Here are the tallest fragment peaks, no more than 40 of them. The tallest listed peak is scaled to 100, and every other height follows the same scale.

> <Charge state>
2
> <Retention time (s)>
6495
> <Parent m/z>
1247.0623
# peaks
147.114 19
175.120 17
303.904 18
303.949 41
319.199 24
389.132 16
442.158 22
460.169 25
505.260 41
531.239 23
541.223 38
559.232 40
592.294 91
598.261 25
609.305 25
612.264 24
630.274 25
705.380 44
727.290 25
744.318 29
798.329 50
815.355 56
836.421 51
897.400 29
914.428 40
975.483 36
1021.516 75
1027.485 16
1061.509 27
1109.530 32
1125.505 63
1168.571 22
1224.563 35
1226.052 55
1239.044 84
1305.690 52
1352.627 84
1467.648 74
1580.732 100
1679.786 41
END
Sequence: not identified

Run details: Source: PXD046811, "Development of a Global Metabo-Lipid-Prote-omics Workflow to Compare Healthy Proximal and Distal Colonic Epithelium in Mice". Sample origin: Mus musculus. Experimental condition: genotype: wild type; health: healthy. Peptides were produced with trypsin as the protease. Fragment spectra were generated by HCD and measured on Q Exactive HF-X.